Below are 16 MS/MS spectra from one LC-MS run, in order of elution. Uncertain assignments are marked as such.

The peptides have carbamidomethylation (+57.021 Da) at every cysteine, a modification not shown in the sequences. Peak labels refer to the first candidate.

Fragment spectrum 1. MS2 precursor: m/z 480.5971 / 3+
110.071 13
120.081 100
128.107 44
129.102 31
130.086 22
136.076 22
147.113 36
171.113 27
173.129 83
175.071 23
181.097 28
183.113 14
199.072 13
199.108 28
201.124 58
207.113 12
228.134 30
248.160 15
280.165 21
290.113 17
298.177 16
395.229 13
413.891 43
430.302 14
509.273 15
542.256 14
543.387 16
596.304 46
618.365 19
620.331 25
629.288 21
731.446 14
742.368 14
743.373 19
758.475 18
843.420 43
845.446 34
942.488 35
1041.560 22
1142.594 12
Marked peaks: immonium H 110.071, y1-H2O 129.102, y1-NH3 130.086, y1 147.113, internal TP-CO 171.113, a2 173.129, internal TP-H2O 181.097, b2-H2O 183.113, internal TP 199.108, b2 201.124, b3-H2O 280.165, b3 298.177, y11^3 413.891, y4 542.256, y11^2 620.331, y5 629.288, y6 742.368, y7 843.420, y8 942.488, y9 1041.560, y10 1142.594
Potential peptides:
  VTPTVVTLSHEEK, 99%
Cleavages seen: 9 of 12
Protein's organism: Nezara viridula
Precursor neutral mass: 1438.769 Da
Apparently also in the isolation window: ESFSNFTK/2 at m/z 480.23, with y2 248.160, y3 395.229, y4 509.273, y5 596.304, y6 743.373

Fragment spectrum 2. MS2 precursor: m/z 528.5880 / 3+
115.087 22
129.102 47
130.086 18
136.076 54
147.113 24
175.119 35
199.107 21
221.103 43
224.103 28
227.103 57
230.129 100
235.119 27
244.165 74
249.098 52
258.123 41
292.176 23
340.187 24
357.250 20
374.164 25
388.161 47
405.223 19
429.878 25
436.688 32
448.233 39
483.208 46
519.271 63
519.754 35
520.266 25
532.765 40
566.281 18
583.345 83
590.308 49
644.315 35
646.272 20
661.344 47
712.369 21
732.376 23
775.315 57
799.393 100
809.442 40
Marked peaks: y1-H2O 129.102, y1-NH3 130.086, immonium Y 136.076, y1 147.113, internal EP-CO 199.107, a2 221.103, internal EP 227.103, internal HP 235.119, y2 244.165, b2 249.098, y5^2 292.176, internal PEL 340.187, y3 357.250, b6^2 388.161, y7^2 405.223, b7^2 436.688, b4 483.208, internal PEPEL 566.281, y5 583.345, b5 646.272, b6 775.315, y7 809.442
Potential peptides:
  (-17.03)-QHPHYEPEPELPK, 99%
Cleavages seen: 9 of 12
Protein's organism: Nezara viridula
Precursor neutral mass: 1582.742 Da

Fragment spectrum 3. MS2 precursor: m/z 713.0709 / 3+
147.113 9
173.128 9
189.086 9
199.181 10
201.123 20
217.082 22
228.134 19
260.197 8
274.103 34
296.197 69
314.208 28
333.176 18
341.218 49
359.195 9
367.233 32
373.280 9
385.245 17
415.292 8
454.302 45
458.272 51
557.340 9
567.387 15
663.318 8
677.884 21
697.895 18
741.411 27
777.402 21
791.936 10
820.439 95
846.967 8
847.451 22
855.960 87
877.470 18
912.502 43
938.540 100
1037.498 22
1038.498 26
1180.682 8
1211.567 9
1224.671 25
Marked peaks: a2 173.128, internal TS 189.086, b2 201.123, internal QV 228.134, b3-H2O 296.197, b3 314.208, internal SIIA 385.245, y4 458.272, y5 557.340, y13^2 697.895, y15^2 791.936, y16^2 820.439, y17-NH3^2 847.451, y17^2 855.960, y18^2 912.502, y9 938.540, y11 1180.682
Potential peptides:
  LSIIAGTSDVNKPGQVVPVSR, 99%
Cleavages seen: 10 of 20
Protein's organism: Nezara viridula
Precursor neutral mass: 2136.191 Da

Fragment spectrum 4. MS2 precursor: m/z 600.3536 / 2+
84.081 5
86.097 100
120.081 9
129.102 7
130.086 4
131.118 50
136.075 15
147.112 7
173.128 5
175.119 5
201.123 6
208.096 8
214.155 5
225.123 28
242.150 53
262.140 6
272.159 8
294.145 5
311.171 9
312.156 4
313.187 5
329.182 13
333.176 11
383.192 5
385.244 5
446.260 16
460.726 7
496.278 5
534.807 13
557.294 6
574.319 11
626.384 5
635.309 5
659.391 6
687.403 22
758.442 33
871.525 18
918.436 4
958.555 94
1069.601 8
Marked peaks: immonium K-NH3 84.081, immonium L/I 86.097, y1-H2O 129.102, y1-NH3 130.086, y1 147.112, internal SL-CO 173.128, internal SL 201.123, a2 214.155, b2-NH3 225.123, b2 242.150, y2 262.140, internal SLA 272.159, b3-H2O 311.171, b3-NH3 312.156, internal ALQ 313.187, b3 329.182, y3 333.176, internal SLAL 385.244, y4 446.260, b5-NH3 496.278, y10-H2O^2 534.807, y5-NH3 557.294, y5 574.319, b6 626.384, y6 687.403, y7 758.442, y8 871.525, y9 958.555
Potential peptides:
  LQSLALQLADK, 99%
Cleavages seen: 9 of 10
Protein's organism: Nezara viridula
Precursor neutral mass: 1198.693 Da

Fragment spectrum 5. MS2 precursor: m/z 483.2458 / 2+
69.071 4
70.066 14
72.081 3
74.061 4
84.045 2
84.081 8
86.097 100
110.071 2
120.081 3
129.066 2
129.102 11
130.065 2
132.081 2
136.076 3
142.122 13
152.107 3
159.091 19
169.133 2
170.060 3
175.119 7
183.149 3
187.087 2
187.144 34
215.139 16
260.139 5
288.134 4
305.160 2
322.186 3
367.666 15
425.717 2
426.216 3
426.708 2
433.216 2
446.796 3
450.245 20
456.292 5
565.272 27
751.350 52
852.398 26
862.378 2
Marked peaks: immonium T 74.061, immonium Q-NH3 84.045, immonium L/I 86.097, immonium F 120.081, immonium W 159.091, y1 175.119, a2 187.144, b2 215.139, internal TW-CO 260.139, internal TW 288.134, y2-NH3 305.160, y2 322.186, y5-NH3^2 367.666, y3-NH3 433.216, y3 450.245, y4 565.272, y5 751.350, y6 852.398
Potential peptides:
  ITWDQFR, 99%
Cleavages seen: 6 of 6
Protein's organism: Nezara viridula
Precursor neutral mass: 964.477 Da

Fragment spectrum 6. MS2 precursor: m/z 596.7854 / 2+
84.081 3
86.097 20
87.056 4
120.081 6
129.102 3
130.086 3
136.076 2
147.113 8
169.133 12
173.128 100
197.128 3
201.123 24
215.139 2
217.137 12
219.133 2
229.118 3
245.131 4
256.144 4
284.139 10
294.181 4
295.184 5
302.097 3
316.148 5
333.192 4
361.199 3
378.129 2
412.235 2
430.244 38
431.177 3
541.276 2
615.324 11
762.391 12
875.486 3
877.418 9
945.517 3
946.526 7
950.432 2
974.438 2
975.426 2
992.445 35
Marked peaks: immonium K-NH3 84.081, immonium L/I 86.097, immonium F 120.081, y1-H2O 129.102, y1-NH3 130.086, y1 147.113, a2 173.128, b2 201.123, internal LD 229.118, internal PW-CO 256.144, internal PW 284.139, b3 316.148, y2 333.192, internal DDF 378.129, y3-H2O 412.235, y3 430.244, b4 431.177, y4-NH3 541.276, y5 615.324, y6 762.391, y7 877.418, y8-H2O 974.438, y8-NH3 975.426, y8 992.445
Potential peptides:
  SLDDFGQPWK, 99%
Cleavages seen: 7 of 9
Protein's organism: Nezara viridula
Precursor neutral mass: 1191.556 Da

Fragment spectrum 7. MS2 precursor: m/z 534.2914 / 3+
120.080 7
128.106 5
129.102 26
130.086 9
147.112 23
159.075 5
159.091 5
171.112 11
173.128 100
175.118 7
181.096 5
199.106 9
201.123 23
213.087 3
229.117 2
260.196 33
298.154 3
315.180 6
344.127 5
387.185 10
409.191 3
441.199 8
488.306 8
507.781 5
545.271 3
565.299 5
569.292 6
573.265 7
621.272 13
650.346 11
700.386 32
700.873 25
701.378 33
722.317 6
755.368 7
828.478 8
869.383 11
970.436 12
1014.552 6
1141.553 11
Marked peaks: y1-H2O 129.102, y1-NH3 130.086, y1 147.112, internal TG 159.075, immonium W 159.091, internal GL 171.112, a2 173.128, b2 201.123, internal PD 213.087, internal LD 229.117, y2 260.196, internal WK 315.180, internal TGLD 387.185, internal PDID 441.199, y4 488.306, y8^2 507.781, y9^2 565.299, b6-H2O 569.292, y11^2 650.346, y6 700.386, y12^2 700.873, y12^2 isotope 701.378, b7-H2O 755.368, y7 828.478, y8 1014.552
Potential peptides:
  SLTGLDWKPDIDIK, 99%
Cleavages seen: 9 of 13
Protein's organism: Nezara viridula
Precursor neutral mass: 1599.852 Da

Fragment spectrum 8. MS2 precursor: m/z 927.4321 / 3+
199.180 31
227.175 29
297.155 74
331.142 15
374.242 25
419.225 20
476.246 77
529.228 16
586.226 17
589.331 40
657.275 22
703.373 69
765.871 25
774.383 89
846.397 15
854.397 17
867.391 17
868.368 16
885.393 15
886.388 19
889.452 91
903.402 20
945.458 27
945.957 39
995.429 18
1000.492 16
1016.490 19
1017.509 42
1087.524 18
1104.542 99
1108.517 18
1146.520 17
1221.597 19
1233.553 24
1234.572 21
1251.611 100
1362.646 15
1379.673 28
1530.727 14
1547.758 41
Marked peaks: internal PAQ 297.155, internal LGC 331.142, y4 419.225, y5 476.246, b5 529.228, y6 589.331, y7 703.373, y14-NH3^2 765.871, y14^2 774.383, y15^2 854.397, b9-H2O 885.393, y8 889.452, b9 903.402, y9-NH3 1000.492, b10 1016.490, y9 1017.509, y10-NH3 1087.524, y10 1104.542, y11 1251.611, y12-NH3 1362.646, y12 1379.673, y14-NH3 1530.727, y14 1547.758
Potential peptides:
  GLDNETSSVLGCPAQFSQWNLGSNAK, 99%
Cleavages seen: 14 of 25
Protein's organism: Nezara viridula
Precursor neutral mass: 2779.274 Da

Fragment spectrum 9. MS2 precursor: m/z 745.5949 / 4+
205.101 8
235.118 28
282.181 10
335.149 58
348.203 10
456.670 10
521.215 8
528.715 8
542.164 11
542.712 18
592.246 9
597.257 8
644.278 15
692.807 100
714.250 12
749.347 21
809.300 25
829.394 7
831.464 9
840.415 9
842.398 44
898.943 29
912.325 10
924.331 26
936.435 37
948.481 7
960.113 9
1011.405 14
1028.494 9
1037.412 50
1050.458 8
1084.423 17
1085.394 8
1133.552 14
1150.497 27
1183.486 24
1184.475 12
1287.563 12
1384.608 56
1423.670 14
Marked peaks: internal HP 235.118, y2 335.149, internal HPL 348.203, y4 521.215, internal CEDH 542.164, b9^2 542.712, b10^2 592.246, y10^2 644.278, y11^2 692.807, b6 714.250, y12^2 749.347, y6 809.300, y14^2 842.398, y15^2 898.943, y7 924.331, y23^3 936.435, y16^2 948.481, y24^3 960.113, y17^2 1028.494, y8 1037.412, b9 1084.423, y19^2 1133.552, y9 1150.497, b10 1183.486, y10 1287.563, y11 1384.608
Potential peptides:
  TACEDHPLCVISVLPHILDCQADCR, 99%
Cleavages seen: 16 of 24
Protein's organism: Nezara viridula
Precursor neutral mass: 2978.350 Da

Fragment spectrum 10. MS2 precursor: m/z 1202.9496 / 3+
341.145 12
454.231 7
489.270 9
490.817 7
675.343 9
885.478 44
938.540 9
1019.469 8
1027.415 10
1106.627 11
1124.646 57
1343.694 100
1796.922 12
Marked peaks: internal PQD 341.145, internal PQDI 454.231, y4 489.270, y5 675.343, y7 885.478, b9 938.540, b11-H2O 1106.627, b11 1124.646, y11 1343.694, y15 1796.922
Potential peptides:
  KLQQAVGNVSVPDVAGSCPQDIPVFDPLWVENK, 60%
Precursor neutral mass: 3605.827 Da

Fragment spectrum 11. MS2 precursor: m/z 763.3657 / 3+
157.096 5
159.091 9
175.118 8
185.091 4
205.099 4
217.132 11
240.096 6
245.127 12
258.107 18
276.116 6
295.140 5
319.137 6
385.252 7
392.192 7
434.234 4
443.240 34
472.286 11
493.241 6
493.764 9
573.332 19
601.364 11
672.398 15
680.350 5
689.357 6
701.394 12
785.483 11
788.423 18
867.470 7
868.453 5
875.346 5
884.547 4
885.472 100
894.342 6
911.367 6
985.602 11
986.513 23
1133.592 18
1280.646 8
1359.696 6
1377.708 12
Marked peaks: internal PS-CO 157.096, immonium W 159.091, y1 175.118, internal PS 185.091, internal PF-CO 217.132, internal PF 245.127, b3-H2O 258.107, b3 276.116, internal FF 295.140, internal FGN 319.137, y3 385.252, internal PFF 392.192, y8-H2O^2 434.234, y8^2 443.240, y4 472.286, internal PFFT 493.241, y9^2 493.764, y5 573.332, y12-H2O^2 680.350, y12^2 689.357, y6 701.394, y7 788.423, y8-H2O 867.470, y8-NH3 868.453, y8 885.472, b8-NH3 894.342, b8 911.367, y9 986.513, y10 1133.592, y11 1280.646, y12-H2O 1359.696, y12 1377.708
Potential peptides:
  SSTMFGNWPFFTPSQTSPIR, 99%
Cleavages seen: 12 of 19
Protein's organism: Nezara viridula
Precursor neutral mass: 2287.075 Da

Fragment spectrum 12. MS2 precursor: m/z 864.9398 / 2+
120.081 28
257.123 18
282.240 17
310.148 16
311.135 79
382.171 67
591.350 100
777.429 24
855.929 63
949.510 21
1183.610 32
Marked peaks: immonium F 120.081, b2 257.123, b3-H2O 310.148, b3-NH3 311.135, b4-NH3 382.171, y5 591.350, y6 777.429, precursor-H2O^2 855.929, y8 949.510, y10 1183.610
Potential peptides:
  QQAAFSFATWPFSLK, 90%
Cleavages seen: 5 of 14
Protein's organism: Nezara viridula
Precursor neutral mass: 1727.865 Da

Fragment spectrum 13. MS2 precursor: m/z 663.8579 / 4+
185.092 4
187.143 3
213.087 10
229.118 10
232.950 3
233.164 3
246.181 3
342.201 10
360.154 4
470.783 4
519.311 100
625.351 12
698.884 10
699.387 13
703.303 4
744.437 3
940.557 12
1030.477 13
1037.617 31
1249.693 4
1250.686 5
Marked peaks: internal PD-CO 185.092, internal PD 213.087, internal LD 229.118, y2 246.181, internal LDL 342.201, internal FPD 360.154, y8^2 470.783, y9^2 519.311, y11^2 625.351, y12^2 698.884, y12^2 isotope 699.387, b8 703.303, y6 744.437, y8 940.557, b11 1030.477, y9 1037.617, y11 1249.693, y11 isotope 1250.686
Potential peptides:
  GGSSQSQAVLDLLFPDPPVTFHLVK, 90%
Cleavages seen: 8 of 24
Protein's organism: Nezara viridula
Precursor neutral mass: 2651.402 Da

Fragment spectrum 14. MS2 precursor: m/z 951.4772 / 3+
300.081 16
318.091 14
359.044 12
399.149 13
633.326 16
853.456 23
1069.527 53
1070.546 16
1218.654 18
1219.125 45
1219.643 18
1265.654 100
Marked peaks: b3-H2O 300.081, b3 318.091, b4-H2O 399.149, y11^2 633.326, y7 853.456, y9 1069.527, y23^2 1218.654, y11 1265.654
Potential peptides:
  DDSVSSLGYALHAASLPVTDGVFLFDR, 60%
Precursor neutral mass: 2851.410 Da

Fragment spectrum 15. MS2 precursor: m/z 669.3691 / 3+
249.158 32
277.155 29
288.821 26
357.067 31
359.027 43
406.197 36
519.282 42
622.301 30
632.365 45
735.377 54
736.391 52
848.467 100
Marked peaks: a2 249.158, b2 277.155, b3 406.197, b4 519.282, y6 622.301, b5 632.365, y7 735.377, y8 848.467
Potential peptides:
  LYEIIPAMNILLSDSSVK, 90%
Cleavages seen: 7 of 17
Protein's organism: Nezara viridula
Precursor neutral mass: 2005.085 Da

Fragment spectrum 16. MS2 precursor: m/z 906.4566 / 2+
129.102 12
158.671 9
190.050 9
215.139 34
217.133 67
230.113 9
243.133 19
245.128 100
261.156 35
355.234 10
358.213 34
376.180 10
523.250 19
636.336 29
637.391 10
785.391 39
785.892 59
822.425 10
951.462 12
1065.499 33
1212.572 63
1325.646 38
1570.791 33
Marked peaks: y1-H2O 129.102, a2 215.139, internal PF-CO 217.133, b2 243.133, internal PF 245.128, y2 261.156, internal PFI 358.213, y3 376.180, y4 523.250, y5 636.336, y12^2 785.391, y12^2 isotope 785.892, y6 822.425, y7 951.462, y8 1065.499, y9 1212.572, y10 1325.646
Potential peptides:
  LEPFIFNEWLFDNK, 99%
Cleavages seen: 10 of 13
Protein's organism: Nezara viridula
Precursor neutral mass: 1810.899 Da

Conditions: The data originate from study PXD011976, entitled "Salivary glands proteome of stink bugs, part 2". The sample analysed here came from Nezara viridula. The sample: material: salivary glands; sex and stage: mature female; extract: soluble protein extract, trypsin digest. Digestion was done with trypsin. Instrument: Q Exactive Plus.